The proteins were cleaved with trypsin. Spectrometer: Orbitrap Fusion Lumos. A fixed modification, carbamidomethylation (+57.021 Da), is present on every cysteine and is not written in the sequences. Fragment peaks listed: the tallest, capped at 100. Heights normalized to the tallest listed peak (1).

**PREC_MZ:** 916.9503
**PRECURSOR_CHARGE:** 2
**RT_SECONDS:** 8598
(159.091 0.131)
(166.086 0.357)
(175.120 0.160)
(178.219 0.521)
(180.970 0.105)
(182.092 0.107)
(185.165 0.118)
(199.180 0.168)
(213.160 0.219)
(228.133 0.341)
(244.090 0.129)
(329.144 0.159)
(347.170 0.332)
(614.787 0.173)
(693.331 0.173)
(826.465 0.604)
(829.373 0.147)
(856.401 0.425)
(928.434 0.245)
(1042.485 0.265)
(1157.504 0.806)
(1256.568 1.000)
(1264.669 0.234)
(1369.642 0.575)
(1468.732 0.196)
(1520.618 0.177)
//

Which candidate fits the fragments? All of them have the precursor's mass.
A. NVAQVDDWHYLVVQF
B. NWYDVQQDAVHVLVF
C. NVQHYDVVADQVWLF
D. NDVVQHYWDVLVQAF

D. How many b and y ions match? 2 for A, 1 for B, 2 for C and 9 for D.

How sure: 0.99
Fragment matches: [(159.09, "imm W"), (166.09, "y1"), (185.17, "VL-CO internal"), (213.16, "VL internal"), (228.13, "VQ internal"), (329.14, "b3"), (347.17, "y3-H2O"), (693.33, "b6"), (856.40, "b7"), (1042.49, "b8"), (1157.50, "b9"), (1256.57, "b10"), (1369.64, "b11"), (1468.73, "b12")]